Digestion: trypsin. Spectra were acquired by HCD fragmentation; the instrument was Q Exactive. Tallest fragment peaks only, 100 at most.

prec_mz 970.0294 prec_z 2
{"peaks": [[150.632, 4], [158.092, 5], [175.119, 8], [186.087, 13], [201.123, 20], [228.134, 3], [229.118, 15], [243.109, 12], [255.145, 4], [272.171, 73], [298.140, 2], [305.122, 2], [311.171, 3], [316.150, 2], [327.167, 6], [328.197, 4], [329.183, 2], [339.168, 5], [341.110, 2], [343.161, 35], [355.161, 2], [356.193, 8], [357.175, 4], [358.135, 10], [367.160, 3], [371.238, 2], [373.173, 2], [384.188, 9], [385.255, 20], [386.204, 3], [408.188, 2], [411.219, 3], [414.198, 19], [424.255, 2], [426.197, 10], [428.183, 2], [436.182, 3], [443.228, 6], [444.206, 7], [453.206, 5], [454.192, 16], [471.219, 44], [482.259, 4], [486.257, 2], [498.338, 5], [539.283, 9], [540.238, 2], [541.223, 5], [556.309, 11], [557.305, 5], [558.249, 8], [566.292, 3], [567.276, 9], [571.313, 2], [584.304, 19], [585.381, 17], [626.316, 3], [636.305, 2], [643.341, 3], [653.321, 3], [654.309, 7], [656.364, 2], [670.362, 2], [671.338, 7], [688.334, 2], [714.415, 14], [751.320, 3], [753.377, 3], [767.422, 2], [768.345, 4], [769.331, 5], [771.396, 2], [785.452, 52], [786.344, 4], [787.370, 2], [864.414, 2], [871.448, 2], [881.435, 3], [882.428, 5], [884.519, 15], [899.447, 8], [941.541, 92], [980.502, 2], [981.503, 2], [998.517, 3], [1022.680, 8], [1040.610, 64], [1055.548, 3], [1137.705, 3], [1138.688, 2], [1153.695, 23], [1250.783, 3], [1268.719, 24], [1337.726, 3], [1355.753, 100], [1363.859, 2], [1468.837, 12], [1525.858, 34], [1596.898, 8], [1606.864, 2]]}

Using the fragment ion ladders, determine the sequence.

The precursor at m/z 970.0294 with charge 2+ has a neutral mass of 1938.044 Da.

From a start of water plus a proton (19.018), the y ions read from the C-terminal end:
y1 175.119: +156.101 = R
y2 272.171: +97.052 = P
y3 385.255: +113.084 = L/I
y4 498.338: +113.083 = L/I
y6 714.415: +216.077 = maybe D + T, or E + S; order not shown
y7 785.452: +71.037 = A
y8 884.519: +99.067 = V
y9 941.541: +57.022 = G
y10 1040.610: +99.069 = V
y11 1153.695: +113.085 = L/I
y12 1268.719: +115.024 = D
y13 1355.753: +87.034 = S
y14 1468.837: +113.084 = L/I
y15 1525.858: +57.021 = G
y16 1596.898: +71.040 = A
Subtracting the last y ion from MH+: 342.15 = an unresolved gap

Stepping through the b ions from the N-terminus, beginning from a proton (1.007):
b2 229.118: +228.111 = maybe D + L/I, or E + V, or M + P; order not shown
b3 343.161: +114.043 = N
b4 414.198: +71.037 = A
b5 471.219: +57.021 = G
b6 584.304: +113.085 = L/I
b7 671.338: +87.034 = S
b9 899.447: +228.109 = maybe D + L/I, or E + V, or M + P; order not shown
b10 998.517: +99.070 = V

The steps fix <228.111>NAGLSDLVGVA<216.077>LLPR, where a mass stands for residues that they leave open. L = Leu or Ile.

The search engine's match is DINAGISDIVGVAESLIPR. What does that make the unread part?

The gap of 228.111 is DI, calculated 228.111.
The gap of 216.077 is ES, calculated 216.075.
Peptide mass: 1938.042 Da (calculated).

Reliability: high
Fragment matches: 1355.753 is y13 | 941.541 is y9 | 272.171 is y2 | 1040.610 is y10 | 785.452 is y7 | 471.219 is b5 | 343.161 is b3 | 1525.858 is y15 | 1268.719 is y12 | 1153.695 is y11 | 385.255 is y3 | 201.123 is a2 | 584.304 is b6 | 414.198 is b4 | 454.192 is b5-17 | 884.519 is y8 | 229.118 is b2 | 714.415 is y6 | 186.087 is NA internal | 1468.837 is y14 | 243.109 is NAG internal | 556.309 is a6 | 567.276 is b6-17 | 356.193 is INAG internal | 899.447 is b9 | 1596.898 is y16 | 175.119 is y1 | 671.338 is b7 | 654.309 is b7-17 | 443.228 is a5 | 882.428 is b9-17 | 498.338 is y4 | 769.331 is b8-17 | 158.092 is y1-17 | 453.206 is b5-18 | 357.175 is GVAE internal | 255.145 is y2-17 | 768.345 is b8-18 | 228.134 is IN internal | 998.517 is b10 | 653.321 is b7-18 | 643.341 is a7 | 566.292 is b6-18 | 881.435 is b9-18 | 386.204 is a4 | 373.173 is GISD internal | 316.150 is ISD internal | 298.140 is ISD-18 internal | 329.183 is AGIS internal | 981.503 is b10-18 iso1 | 980.502 is b10-18 | 871.448 is a9